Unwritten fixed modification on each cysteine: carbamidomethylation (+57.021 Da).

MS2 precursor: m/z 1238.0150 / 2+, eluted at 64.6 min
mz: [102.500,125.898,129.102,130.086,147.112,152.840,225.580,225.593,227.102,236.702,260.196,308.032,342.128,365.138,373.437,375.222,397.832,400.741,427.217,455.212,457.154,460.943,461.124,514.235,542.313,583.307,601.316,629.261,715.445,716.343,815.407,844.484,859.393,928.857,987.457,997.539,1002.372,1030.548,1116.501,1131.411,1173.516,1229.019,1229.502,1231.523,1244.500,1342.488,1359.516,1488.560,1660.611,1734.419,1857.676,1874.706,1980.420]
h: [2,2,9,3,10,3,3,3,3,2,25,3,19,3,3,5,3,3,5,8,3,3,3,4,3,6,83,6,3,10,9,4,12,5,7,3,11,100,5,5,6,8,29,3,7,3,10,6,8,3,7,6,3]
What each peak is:
y(1)-H2O: 129.102
y(1)-NH3: 130.086
y(1): 147.112
PE internal: 227.102
y(2): 260.196
DPE internal: 342.128
y(3): 375.222
PEDL internal: 455.212
DPED internal: 457.154
b(4): 514.235
y(5)-H2O: 583.307
y(5): 601.316
b(5): 629.261
y(6): 716.343
y(7): 815.407
b(16)-H2O^2+: 928.857
y(9): 987.457
b(8): 1002.372
y(10): 1116.501
b(9): 1131.411
prec-NH3^2+: 1229.502
y(11): 1231.523
b(10): 1244.500
b(11)-NH3: 1342.488
b(11): 1359.516
b(12): 1488.560
b(14): 1660.611
b(16)-NH3: 1857.676
b(16): 1874.706
Candidate sequences:
1) QNRDDEEDEIDEGDVDPEDLK (99%)
Mods: none; Molecular formula: C98H151N27O48; Theoretical neutral mass: 2474.0205 Da; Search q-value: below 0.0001; Neutral mass: 2474.015 Da

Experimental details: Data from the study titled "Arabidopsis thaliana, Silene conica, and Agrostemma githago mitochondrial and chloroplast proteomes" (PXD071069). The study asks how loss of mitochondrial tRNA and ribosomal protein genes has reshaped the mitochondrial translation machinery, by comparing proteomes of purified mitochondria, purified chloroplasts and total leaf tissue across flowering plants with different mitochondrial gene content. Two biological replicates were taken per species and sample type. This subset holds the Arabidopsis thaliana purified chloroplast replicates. Protease for the digest: trypsin. Spectra were acquired by HCD fragmentation; the instrument was Q Exactive HF.